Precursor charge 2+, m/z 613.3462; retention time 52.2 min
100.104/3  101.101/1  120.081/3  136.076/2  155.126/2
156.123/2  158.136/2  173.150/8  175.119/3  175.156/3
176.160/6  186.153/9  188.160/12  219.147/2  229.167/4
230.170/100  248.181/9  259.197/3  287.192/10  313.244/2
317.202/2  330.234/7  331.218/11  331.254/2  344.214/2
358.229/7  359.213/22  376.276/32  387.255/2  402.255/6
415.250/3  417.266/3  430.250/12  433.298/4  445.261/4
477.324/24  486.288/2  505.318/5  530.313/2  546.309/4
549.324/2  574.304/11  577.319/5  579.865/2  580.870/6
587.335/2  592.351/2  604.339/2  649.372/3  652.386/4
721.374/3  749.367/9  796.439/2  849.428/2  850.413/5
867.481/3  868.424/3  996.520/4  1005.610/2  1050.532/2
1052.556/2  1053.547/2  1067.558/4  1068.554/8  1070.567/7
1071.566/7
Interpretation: (+229.16)-EAFGDTK(+229.16)
Reliability: secure
PTMs: a TMT 6/10/11-plex tag on the N-terminus and a TMT 6/10/11-plex tag on K7; Molecular formula: C49[13C]8H90N10[15N]2O17; Calculated mass: 1224.6756 Da; Precursor error: +1.8 ppm; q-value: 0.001; Protein match: ABC transporter domain-containing protein (EMIHUDRAFT_456116, R1DBZ9); Protein positions: 318-324; Neutral mass: 1224.678 Da; Order not shown by the fragments: none
Fragment matches:
| m/z | ion |
|---|---|
| 120.081 | Imm-F |
| 230.170 | whole tag |
| 331.218 | a1 |
| 359.213 | b1 |
| 376.276 | y1 |
| 402.255 | a2 |
| 430.250 | b2 |
| 477.324 | y2 |
| 549.324 | a3 |
| 577.319 | b3 |
| 592.351 | y3 |
| 604.339 | precursor-H2O++ |
| 649.372 | y4 |
| 721.374 | a5 |
| 749.367 | b5 |
| 796.439 | y5 |
| 850.413 | b6 |
| 867.481 | y6 |

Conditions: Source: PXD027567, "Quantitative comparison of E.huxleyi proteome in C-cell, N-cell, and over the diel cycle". The sample is from Emiliania huxleyi. The proteins underwent trypsin digestion. Instrument used: Q Exactive HF. Fragmentation used: HCD.